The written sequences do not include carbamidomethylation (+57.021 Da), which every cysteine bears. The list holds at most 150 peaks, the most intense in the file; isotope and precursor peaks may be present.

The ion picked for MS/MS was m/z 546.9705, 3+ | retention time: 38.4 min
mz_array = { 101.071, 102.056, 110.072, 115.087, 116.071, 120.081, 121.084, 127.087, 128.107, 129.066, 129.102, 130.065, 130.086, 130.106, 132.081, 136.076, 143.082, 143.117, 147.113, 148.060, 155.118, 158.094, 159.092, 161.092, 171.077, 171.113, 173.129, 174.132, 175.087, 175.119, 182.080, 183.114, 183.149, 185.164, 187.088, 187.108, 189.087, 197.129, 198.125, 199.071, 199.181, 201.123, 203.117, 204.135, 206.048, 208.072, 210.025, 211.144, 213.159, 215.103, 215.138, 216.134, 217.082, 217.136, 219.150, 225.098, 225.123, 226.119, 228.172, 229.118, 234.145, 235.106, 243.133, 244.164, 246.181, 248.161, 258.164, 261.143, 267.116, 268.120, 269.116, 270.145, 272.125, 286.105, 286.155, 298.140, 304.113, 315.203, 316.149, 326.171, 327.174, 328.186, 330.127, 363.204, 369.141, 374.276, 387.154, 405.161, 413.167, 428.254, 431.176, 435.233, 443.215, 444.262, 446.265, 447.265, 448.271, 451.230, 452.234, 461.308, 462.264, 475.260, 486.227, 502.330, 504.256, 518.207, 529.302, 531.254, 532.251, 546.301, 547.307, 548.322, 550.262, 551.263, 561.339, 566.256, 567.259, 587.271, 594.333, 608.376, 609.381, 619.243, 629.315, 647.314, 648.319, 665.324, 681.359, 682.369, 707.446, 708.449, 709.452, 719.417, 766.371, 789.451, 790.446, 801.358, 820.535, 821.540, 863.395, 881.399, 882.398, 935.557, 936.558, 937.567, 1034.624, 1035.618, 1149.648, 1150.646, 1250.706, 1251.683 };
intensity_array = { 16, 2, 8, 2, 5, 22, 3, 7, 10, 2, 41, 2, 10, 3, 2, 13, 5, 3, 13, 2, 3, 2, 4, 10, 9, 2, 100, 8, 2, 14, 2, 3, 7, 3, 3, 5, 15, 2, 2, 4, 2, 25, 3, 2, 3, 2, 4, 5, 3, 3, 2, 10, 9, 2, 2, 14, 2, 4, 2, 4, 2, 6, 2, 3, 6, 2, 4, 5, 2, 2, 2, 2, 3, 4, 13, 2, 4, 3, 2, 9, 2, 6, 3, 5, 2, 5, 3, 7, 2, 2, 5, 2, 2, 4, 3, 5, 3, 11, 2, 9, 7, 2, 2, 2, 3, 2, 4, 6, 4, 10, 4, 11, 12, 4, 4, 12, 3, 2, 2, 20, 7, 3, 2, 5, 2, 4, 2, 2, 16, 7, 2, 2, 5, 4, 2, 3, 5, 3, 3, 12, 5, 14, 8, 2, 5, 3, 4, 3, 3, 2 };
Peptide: TVTSTDVDIVFSKVK, near certain, 99%
Modified residues: none
Protein: Tubulin polymerization-promoting protein family member 2 (TPPP2, P59282)
Position in protein: 44-58
Measured neutral mass: 1637.890 Da
Order not shown by the fragments: T1-V2, T3-S4
Identified fragments:
120.081,immonium F
121.084,immonium F iso1
129.102,y1-H2O
130.086,y1-NH3
130.106,y1-H2O iso1
147.113,y1
173.129,a2
174.132,a2 iso1
183.114,b2-H2O
201.123,b2
228.172,y2-H2O
246.181,y2
286.105,internal STD-H2O
298.140,internal TDV-H2O
304.113,internal STD
315.203,internal SKV
316.149,internal TDV
328.186,internal VDI
330.127,internal DVD
363.204,internal FSK
374.276,y3
405.161,internal TSTD
431.176,internal TDVD
443.215,internal DVDI
461.308,y4
587.271,b6-H2O
608.376,y5
609.381,y5 iso1
707.446,y6
708.449,y6 iso1
709.452,y6 iso2
801.358,b8-H2O
820.535,y7
821.540,y7 iso1
935.557,y8
936.558,y8 iso1
937.567,y8 iso2
1034.624,y9
1149.648,y10
1150.646,y10 iso1
1250.706,y11

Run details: The sample analysed here came from Homo sapiens. Proteins were digested with trypsin. The fragments were produced by HCD.